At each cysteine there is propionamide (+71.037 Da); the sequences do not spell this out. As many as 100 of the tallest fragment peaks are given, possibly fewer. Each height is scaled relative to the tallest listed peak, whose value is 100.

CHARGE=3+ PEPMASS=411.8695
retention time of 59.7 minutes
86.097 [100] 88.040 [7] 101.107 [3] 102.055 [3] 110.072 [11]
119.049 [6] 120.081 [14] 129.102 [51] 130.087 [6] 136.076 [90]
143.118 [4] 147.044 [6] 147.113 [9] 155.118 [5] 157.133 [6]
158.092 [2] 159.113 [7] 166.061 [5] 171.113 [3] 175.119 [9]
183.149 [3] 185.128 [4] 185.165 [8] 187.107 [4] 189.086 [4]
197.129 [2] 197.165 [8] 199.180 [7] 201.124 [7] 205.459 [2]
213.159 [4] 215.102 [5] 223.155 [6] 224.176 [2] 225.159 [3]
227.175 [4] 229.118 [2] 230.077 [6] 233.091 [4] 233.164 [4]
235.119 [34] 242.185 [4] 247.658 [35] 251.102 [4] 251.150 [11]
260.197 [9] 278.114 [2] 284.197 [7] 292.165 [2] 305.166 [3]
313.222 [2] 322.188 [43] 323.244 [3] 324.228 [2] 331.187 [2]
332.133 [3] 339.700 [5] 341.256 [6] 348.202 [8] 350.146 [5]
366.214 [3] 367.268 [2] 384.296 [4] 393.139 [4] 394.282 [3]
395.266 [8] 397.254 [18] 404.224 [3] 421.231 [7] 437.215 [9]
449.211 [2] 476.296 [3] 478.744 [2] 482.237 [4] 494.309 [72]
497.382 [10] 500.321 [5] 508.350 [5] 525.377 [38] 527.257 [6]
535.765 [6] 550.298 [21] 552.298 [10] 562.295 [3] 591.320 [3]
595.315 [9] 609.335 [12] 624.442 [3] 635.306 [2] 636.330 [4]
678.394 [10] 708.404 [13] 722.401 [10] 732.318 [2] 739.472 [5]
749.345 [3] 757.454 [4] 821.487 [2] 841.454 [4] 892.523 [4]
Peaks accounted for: 175.119 y1 | 322.188 y2 | 437.215 y3 | 550.298 y4 | 678.394 y5 | 339.700 y5++ | 841.454 y6 | 421.231 y6++ | 478.744 y7++ | 535.765 y8++ | 278.114 b2 | 393.139 b3 | 158.092 y1-NH3 | 331.187 y5-NH3++ | 527.257 y8-NH3++ | 86.097 imm L/I | 88.040 imm D | 101.107 imm K | 120.081 imm F | 136.076 imm Y
Best hit: YNDYKLDFR - 99%
PTMs: none
Elemental formula: C57H80N14O17
Monoisotopic mass: 1232.5826 Da
Matched intensity: 36%
Neutral mass: 1232.587 Da

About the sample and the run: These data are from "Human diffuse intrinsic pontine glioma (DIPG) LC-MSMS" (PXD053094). In terms of species, the sample is from Homo sapiens. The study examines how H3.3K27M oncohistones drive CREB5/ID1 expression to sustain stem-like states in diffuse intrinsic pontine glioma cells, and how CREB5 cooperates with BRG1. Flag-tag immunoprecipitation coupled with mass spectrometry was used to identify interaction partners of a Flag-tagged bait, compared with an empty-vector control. Digestion: trypsin. Setup: Q Exactive HF, HCD.